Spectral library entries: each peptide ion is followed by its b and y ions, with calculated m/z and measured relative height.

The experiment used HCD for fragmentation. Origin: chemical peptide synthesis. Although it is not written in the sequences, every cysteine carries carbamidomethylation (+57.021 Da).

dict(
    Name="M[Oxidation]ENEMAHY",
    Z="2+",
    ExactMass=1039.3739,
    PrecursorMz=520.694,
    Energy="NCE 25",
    ms2={182.081: (230, "y(1)"), 277.085: (400, "b(2)"), 319.140: (470, "y(2)"), 390.177: (500, "y(3)"), 391.128: (100, "b(3)"), 430.157: (300, "b(7)^2"), 650.260: (350, "y(5)"), 722.248: (100, "b(6)"), 764.303: (1000, "y(6)"), 859.307: (20, "b(7)"), 893.346: (310, "y(7)")}
)

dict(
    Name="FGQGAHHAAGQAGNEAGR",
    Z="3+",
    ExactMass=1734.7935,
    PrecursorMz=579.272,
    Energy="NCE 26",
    ms2={205.097: (167, "b(2)"), 303.178: (167, "y(3)"), 333.156: (83, "b(3)"), 403.688: (167, "b(8)^2"), 432.220: (83, "y(4)"), 439.207: (417, "b(9)^2"), 467.718: (167, "b(10)^2"), 531.747: (917, "b(11)^2"), 546.263: (167, "y(5)"), 567.265: (750, "b(12)^2"), 569.771: (167, "y(12)^2"), 595.776: (167, "b(13)^2"), 603.284: (917, "y(6)"), 638.300: (250, "y(13)^2"), 673.819: (83, "y(14)^2"), 674.322: (833, "y(7)"), 702.330: (1000, "y(15)^2"), 717.319: (83, "b(15)^2"), 766.359: (167, "y(16)^2"), 794.870: (583, "y(17)^2"), 802.380: (83, "y(8)"), 859.402: (333, "y(9)"), 930.439: (167, "y(10)"), 934.428: (83, "b(10)")}
)

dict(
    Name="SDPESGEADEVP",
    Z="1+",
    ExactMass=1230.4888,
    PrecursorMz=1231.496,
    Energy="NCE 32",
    ms2={300.119: (140, "b(3)"), 429.162: (460, "b(4)"), 516.194: (380, "b(5)"), 573.215: (300, "b(6)"), 702.258: (1000, "b(7)"), 773.295: (660, "b(8)"), 888.322: (350, "b(9)"), 1017.364: (870, "b(10)"), 1116.433: (320, "b(11)")}
)

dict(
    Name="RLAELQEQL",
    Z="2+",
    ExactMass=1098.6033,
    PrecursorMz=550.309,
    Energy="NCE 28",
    ms2={132.102: (130, "y(1)"), 260.160: (150, "y(2)"), 270.192: (40, "b(2)"), 292.182: (90, "b(5)^2"), 341.230: (100, "b(3)"), 356.211: (160, "b(6)^2"), 389.203: (50, "y(3)"), 420.732: (200, "b(7)^2"), 470.272: (490, "b(4)"), 484.762: (30, "b(8)^2"), 517.262: (20, "y(4)"), 583.356: (750, "b(5)"), 711.415: (1000, "b(6)"), 840.457: (600, "b(7)"), 968.516: (200, "b(8)")}
)

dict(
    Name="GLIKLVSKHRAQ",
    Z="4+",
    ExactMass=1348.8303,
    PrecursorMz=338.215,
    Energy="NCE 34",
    ms2={147.076: (70, "y(1)"), 171.113: (140, "b(2)"), 218.114: (40, "y(2)"), 256.140: (220, "y(4)^2"), 284.197: (20, "b(3)"), 320.188: (110, "y(5)^2"), 356.221: (20, "y(9)^3"), 363.704: (420, "y(6)^2"), 374.215: (270, "y(3)"), 413.238: (310, "y(7)^2"), 469.780: (310, "y(8)^2"), 511.274: (1000, "y(4)"), 533.828: (260, "y(9)^2"), 639.369: (220, "y(5)"), 726.401: (880, "y(6)"), 825.469: (360, "y(7)"), 938.553: (140, "y(8)")}
)

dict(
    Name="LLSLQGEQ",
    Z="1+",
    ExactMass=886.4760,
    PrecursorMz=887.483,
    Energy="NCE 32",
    ms2={147.076: (193, "y(1)"), 227.175: (739, "b(2)"), 314.207: (1000, "b(3)"), 427.292: (159, "b(4)"), 461.199: (307, "y(4)"), 555.350: (182, "b(5)")}
)

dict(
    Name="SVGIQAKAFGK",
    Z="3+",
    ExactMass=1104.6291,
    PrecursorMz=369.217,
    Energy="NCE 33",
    ms2={147.113: (361, "y(1)"), 187.108: (470, "b(2)"), 204.134: (735, "y(2)"), 244.129: (36, "b(3)"), 275.671: (24, "y(5)^2"), 351.203: (843, "y(3)"), 357.213: (133, "b(4)"), 422.240: (964, "y(4)"), 431.761: (108, "y(8)^2"), 451.758: (24, "b(9)^2"), 460.272: (313, "y(9)^2"), 550.335: (590, "y(5)"), 621.372: (1000, "y(6)"), 749.430: (626, "y(7)"), 862.515: (12, "y(8)"), 919.536: (24, "y(9)")}
)

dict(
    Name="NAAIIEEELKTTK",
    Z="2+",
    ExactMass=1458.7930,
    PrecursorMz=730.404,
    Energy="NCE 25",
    ms2={147.113: (30, "y(1)"), 186.087: (390, "b(2)"), 248.160: (70, "y(2)"), 257.124: (760, "b(3)"), 349.208: (160, "y(3)"), 370.208: (530, "b(4)"), 477.303: (100, "y(4)"), 483.293: (120, "b(5)"), 545.803: (70, "y(9)^2"), 590.387: (80, "y(5)"), 602.345: (160, "y(10)^2"), 612.335: (60, "b(6)"), 637.864: (490, "y(11)^2"), 673.382: (100, "y(12)^2"), 719.430: (80, "y(6)"), 848.472: (160, "y(7)"), 870.420: (70, "b(8)"), 977.515: (550, "y(8)"), 983.504: (70, "b(9)"), 1090.599: (1000, "y(9)"), 1203.683: (440, "y(10)"), 1212.647: (50, "b(11)"), 1274.720: (150, "y(11)"), 1313.695: (20, "b(12)")}
)

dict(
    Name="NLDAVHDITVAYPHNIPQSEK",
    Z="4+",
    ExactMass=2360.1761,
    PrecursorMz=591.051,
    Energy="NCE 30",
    ms2={147.113: (188, "y(1)"), 228.134: (325, "b(2)"), 276.155: (25, "y(2)"), 343.161: (25, "b(3)"), 363.187: (100, "y(3)"), 476.746: (262, "y(8)^2"), 491.246: (50, "y(4)"), 525.272: (975, "y(9)^2"), 588.299: (562, "y(5)"), 591.969: (75, "b(16)^3"), 606.804: (262, "y(10)^2"), 616.979: (587, "y(16)^3"), 642.323: (312, "y(11)^2"), 650.002: (100, "y(17)^3"), 650.326: (225, "b(6)"), 673.681: (250, "y(18)^3"), 691.857: (250, "y(12)^2"), 701.383: (150, "y(6)"), 712.024: (1000, "y(19)^3"), 742.381: (300, "y(13)^2"), 749.718: (112, "y(20)^3"), 773.886: (88, "b(14)^2"), 798.923: (150, "y(14)^2"), 815.426: (288, "y(7)"), 856.436: (238, "y(15)^2"), 924.966: (137, "y(16)^2"), 952.485: (137, "y(8)"), 1049.537: (337, "y(9)"), 1212.601: (50, "y(10)"), 1283.638: (38, "y(11)")}
)

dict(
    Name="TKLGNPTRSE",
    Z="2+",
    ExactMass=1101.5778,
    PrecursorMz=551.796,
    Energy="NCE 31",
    ms2={148.060: (20, "y(1)"), 230.150: (420, "b(2)"), 235.092: (20, "y(2)"), 343.234: (220, "b(3)"), 391.194: (20, "y(3)"), 400.255: (40, "b(4)"), 434.754: (40, "b(8)^2"), 478.270: (20, "b(9)^2"), 501.272: (190, "y(9)^2"), 514.298: (90, "b(5)"), 589.294: (470, "y(5)"), 703.337: (120, "y(6)"), 760.358: (670, "y(7)"), 873.442: (1000, "y(8)")}
)

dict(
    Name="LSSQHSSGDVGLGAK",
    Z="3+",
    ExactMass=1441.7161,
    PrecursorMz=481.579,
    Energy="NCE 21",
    ms2={201.123: (200, "b(2)"), 272.676: (10, "y(6)^2"), 275.171: (20, "y(3)"), 277.140: (10, "b(5)^2"), 320.656: (20, "b(6)^2"), 364.172: (20, "b(7)^2"), 445.277: (80, "y(5)"), 445.733: (10, "y(10)^2"), 450.196: (40, "b(9)^2"), 499.731: (20, "b(10)^2"), 514.262: (60, "y(11)^2"), 544.345: (30, "y(6)"), 578.291: (20, "y(12)^2"), 613.294: (30, "b(13)^2"), 621.807: (810, "y(13)^2"), 659.372: (10, "y(7)"), 665.323: (1000, "y(14)^2"), 716.394: (30, "y(8)"), 803.426: (20, "y(9)"), 890.458: (20, "y(10)"), 899.385: (20, "b(9)")}
)